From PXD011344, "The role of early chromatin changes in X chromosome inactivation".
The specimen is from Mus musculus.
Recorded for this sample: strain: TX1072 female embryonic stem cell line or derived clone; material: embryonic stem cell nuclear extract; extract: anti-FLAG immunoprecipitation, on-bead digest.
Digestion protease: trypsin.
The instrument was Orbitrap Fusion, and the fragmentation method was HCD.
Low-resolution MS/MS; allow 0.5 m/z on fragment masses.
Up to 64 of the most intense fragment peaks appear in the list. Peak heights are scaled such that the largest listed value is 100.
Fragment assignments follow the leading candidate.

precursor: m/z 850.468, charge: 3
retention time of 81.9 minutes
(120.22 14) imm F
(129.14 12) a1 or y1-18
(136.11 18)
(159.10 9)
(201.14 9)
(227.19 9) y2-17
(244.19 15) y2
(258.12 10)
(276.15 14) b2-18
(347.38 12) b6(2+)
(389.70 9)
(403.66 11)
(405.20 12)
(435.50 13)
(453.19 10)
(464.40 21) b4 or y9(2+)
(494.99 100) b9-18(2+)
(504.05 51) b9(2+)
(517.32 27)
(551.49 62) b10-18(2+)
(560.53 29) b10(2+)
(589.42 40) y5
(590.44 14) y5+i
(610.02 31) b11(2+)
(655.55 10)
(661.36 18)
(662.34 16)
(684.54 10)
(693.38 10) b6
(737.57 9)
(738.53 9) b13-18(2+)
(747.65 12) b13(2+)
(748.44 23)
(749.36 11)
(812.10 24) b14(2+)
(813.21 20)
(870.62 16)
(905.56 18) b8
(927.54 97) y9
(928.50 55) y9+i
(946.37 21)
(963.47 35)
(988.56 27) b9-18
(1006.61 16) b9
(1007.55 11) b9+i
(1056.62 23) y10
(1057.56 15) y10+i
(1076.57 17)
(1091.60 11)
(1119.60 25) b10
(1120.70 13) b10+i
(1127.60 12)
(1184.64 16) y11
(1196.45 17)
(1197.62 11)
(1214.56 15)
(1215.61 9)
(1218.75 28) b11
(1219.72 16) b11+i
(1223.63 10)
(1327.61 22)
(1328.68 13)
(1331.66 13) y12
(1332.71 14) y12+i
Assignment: RHIGNDIVTIVFQEPGALPFTPK
ID confidence: 99%
Lower-ranked matches: nothing close
Modified residues: none | Monoisotopic mass: 2548.3802 Da | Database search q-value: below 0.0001 | Protein: Signal-induced proliferation-associated 1-like protein 2 (Sipa1l2, Q80TE4) | Species: Mus musculus | Measured neutral mass: 2548.382 Da